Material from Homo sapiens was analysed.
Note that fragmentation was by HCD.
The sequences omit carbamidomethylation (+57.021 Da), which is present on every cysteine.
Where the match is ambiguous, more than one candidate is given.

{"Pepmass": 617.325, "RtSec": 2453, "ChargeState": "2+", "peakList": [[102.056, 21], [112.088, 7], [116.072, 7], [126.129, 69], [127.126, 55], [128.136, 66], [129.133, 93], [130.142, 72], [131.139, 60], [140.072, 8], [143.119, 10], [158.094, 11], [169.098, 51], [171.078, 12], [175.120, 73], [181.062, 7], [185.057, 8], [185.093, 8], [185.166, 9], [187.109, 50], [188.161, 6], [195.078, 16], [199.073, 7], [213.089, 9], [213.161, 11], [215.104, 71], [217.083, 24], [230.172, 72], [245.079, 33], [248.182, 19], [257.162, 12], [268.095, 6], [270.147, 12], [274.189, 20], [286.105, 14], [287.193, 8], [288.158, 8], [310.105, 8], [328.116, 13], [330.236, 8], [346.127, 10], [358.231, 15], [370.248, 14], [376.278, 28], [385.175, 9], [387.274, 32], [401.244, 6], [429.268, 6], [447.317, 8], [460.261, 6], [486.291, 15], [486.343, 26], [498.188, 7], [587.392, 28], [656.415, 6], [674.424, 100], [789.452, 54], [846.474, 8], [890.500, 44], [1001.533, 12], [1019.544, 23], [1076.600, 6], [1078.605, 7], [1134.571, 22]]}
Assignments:
102.056 Imm-E
112.088 Imm-R-NH3
158.094 y(1)-NH3
175.120 y(1)
187.109 a(2)
215.104 b(2)
257.162 y(2)-NH3
270.147 int. STV-H2O
274.189 y(2)
288.158 int. STV
328.116 int. N[Deamidated]ET-H2O
346.127 int. N[Deamidated]ET
370.248 y(3)-NH3
387.274 y(3)
401.244 int. STVL
486.343 y(4)
587.392 y(5)
656.415 y(6)-H2O
674.424 y(6)
789.452 y(7)
890.500 y(8)
1001.533 y(9)-H2O
1019.544 y(9)
1134.571 y(10)
Leading candidate: VN[Deamidated]ETDSTVLVR - 0.99
Modified residues: deamidation on N2 | Formula: C51H88N14O21 | Intensity explained: 43% | Bond coverage: 10 of 10 | Protein: Fibronectin (FN1, P02751) | Location: 1006-1016 | Observed mass: 1232.635 Da